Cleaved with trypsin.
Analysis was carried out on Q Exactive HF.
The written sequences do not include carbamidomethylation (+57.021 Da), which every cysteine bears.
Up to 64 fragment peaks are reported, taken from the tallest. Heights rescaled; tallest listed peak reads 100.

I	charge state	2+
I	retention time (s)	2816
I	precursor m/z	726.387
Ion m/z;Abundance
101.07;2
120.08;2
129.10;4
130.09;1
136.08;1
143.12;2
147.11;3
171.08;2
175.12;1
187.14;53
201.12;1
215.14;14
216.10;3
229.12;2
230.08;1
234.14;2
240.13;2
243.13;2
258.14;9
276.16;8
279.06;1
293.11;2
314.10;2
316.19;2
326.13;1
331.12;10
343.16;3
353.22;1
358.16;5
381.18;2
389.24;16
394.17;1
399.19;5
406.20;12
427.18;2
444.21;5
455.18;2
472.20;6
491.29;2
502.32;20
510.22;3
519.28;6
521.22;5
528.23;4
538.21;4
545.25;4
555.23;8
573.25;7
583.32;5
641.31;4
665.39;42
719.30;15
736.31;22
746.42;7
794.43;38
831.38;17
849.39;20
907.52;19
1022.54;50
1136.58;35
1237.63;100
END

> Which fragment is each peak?
y1-H2O	129.10
y1-NH3	130.09
imm. Y	136.08
y1	147.11
a2	187.14
int DL-CO	201.12
b2	215.14
int TN	216.10
int DL	229.12
int ND	230.08
int LE	243.13
y2-H2O	258.14
y2	276.16
int EY	293.11
b3	316.19
int TND	331.12
int NDL	343.16
int DLE	358.16
y3	389.24
int LEY	406.20
int ITND	444.21
y4	502.32
int LEYL	519.28
int DLEY	521.22
b5-NH3	528.23
b5	545.25
b6-NH3	641.31
y5	665.39
y6	794.43
y7	907.52
y8	1022.54
y9	1136.58
y10	1237.63

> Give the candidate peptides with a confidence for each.
* TITNDLEYLIEK (0.99)

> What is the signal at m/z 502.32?
The peak at m/z 502.32 is the ion y4, which here means the last 4 residues (LIEK), charge 1+.

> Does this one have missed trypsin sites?
No.